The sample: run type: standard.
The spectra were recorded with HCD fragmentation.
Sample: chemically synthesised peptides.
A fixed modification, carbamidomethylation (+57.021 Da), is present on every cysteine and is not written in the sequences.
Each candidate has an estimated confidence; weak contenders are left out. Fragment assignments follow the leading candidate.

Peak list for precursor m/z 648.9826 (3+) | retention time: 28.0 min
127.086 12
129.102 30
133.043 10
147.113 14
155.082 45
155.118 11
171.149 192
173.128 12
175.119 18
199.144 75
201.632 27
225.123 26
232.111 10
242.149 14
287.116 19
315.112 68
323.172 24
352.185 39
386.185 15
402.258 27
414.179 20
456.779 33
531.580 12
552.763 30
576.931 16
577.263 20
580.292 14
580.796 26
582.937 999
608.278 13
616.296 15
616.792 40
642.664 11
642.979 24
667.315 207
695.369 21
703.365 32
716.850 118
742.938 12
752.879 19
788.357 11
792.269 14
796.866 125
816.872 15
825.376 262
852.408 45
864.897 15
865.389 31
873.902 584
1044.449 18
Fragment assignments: 127.09 (internal PG-CO) | 133.04 (imm. C(cam)) | 155.08 (internal PG) | 171.15 (a2) | 175.12 (y1) | 199.14 (b2) | 201.63 (y3^2) | 315.11 (internal PGC) | 352.19 (y5^2) | 402.26 (y3) | 414.18 (internal VPGC) | 552.76 (y9^2) | 582.94 (y15^3) | 608.28 (y10-NH3^2) | 616.79 (y10^2) | 642.98 (precursor-H2O^3) | 667.32 (y11^2) | 703.37 (y5) | 716.85 (y12^2) | 788.36 (y13-NH3^2) | 796.87 (y13^2) | 825.38 (y14^2) | 864.90 (y15-H2O^2) | 865.39 (y15-NH3^2) | 873.90 (y15^2)
Ranked matches:
1) VVPGCVTQSQADWDRAR (confident, 99%)
Modifications: only the fixed ones; Molecular formula: C81H129N27O27S; Mass error: -0.6 ppm; Intensity explained: 87%; Measured neutral mass: 1943.926 Da; Order not shown by the fragments: S9-D12, W13-D14, R15-A16